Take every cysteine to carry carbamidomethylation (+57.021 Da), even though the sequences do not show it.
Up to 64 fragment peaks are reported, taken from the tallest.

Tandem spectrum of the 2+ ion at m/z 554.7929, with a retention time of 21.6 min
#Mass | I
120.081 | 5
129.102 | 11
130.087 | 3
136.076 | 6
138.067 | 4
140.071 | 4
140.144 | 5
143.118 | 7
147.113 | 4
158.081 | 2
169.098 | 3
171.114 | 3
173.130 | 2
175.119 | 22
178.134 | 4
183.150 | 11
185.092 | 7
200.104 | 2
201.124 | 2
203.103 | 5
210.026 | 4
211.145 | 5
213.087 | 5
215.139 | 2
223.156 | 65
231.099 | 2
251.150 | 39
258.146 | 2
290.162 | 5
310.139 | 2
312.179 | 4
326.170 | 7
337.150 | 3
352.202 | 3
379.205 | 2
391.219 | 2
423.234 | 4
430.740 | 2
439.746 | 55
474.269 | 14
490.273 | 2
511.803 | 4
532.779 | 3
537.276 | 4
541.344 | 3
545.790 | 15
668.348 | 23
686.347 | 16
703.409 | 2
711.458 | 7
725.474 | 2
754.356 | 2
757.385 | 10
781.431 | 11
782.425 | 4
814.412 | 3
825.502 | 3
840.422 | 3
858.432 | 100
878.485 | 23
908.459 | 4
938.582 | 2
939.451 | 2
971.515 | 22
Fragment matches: 175.12 is y1 +R, 474.27 is y4 +IAD, 686.35 is y6 +PD, 757.39 is y7 +A, 858.43 is y8 +T, 971.52 is y9 +I, 251.15 is b2 +HI, 352.20 is b3 +T, 423.23 is b4 +A, 840.42 is y8-18, 223.16 is a2, 545.79 is parent-18(2+), 169.10 is AP internal, 185.09 is PD-28 internal, 213.09 is PD internal, 215.14 is IT internal, 326.17 is PDI internal
Best candidate: HITAPDIADR
Probability: 99%
PTMs: none
Formula: C47H77N15O16
Error: +3.6 ppm
Cleavages seen: 6 of 9
Precursor neutral mass: 1107.571 Da

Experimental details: The protease used was trypsin. Instrument = LTQ Orbitrap Elite; fragmentation = HCD.